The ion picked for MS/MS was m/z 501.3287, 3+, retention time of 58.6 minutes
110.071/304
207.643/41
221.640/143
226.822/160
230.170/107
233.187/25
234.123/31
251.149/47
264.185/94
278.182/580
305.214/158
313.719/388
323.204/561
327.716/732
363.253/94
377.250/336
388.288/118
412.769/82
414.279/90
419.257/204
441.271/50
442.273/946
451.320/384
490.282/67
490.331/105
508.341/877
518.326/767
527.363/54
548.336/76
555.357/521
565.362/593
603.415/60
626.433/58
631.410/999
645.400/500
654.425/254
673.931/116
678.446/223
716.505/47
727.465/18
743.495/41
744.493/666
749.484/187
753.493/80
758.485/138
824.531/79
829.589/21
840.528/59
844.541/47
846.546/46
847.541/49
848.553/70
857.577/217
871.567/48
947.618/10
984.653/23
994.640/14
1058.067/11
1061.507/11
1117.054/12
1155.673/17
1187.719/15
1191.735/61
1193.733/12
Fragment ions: 451.320 [y1 +K[TMTpro]] | 565.362 [y2 +N] | 678.446 [y3 +I] | 749.484 [y4 +A] | 848.553 [y5 +V] | 947.618 [y6 +V] | 442.273 [b1 +[TMTpro]-H] | 221.640 [b1^2] | 555.357 [b2 +L] | 278.182 [b2^2] | 654.425 [b3 +V] | 327.716 [b3^2] | 753.493 [b4 +V] | 377.250 [b4^2] | 824.531 [b5 +A] | 412.769 [b5^2] | 548.336 [y2-NH3] | 414.279 [a1] | 527.363 [a2] | 626.433 [a3] | 110.071 [imm(H)] | 305.214 [whole tag]
Plausible peptides: {"[TMTpro]-HLVVAINK[TMTpro]": 0.99}
Calculated monoisotopic mass: 1500.9637 Da
Share of listed intensity explained: 46%

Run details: enzyme=trypsin. The measurements were made on Orbitrap Fusion Lumos.